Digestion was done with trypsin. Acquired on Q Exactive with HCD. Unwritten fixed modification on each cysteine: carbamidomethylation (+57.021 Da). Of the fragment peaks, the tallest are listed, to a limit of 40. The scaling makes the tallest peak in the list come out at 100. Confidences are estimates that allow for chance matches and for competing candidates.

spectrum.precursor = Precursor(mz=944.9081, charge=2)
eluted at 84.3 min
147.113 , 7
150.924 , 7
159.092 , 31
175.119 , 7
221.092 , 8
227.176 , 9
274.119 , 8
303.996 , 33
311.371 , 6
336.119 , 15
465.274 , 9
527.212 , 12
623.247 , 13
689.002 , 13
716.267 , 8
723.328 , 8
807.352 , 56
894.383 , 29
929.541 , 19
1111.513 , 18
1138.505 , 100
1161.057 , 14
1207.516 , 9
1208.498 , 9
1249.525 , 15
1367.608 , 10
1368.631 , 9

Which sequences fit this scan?
GYDWTQPFSPGDDEFK
ID confidence: 99%

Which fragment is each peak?
y1: 147.113
imm W: 159.092
b2: 221.092
b3: 336.119
b5: 623.247
y7: 807.352
y8: 894.383
y10: 1138.505
y12: 1367.608

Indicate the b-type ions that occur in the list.
b2, b3 and b5.

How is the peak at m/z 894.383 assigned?
m/z: 894.383 | Ion: y8 | Description: the last 8 residues (SPGDDEFK), charge 1+

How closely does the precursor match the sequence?
Error +3.4 ppm vs. calculated m/z 944.9049.

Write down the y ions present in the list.
y1, y7, y8, y10 and y12.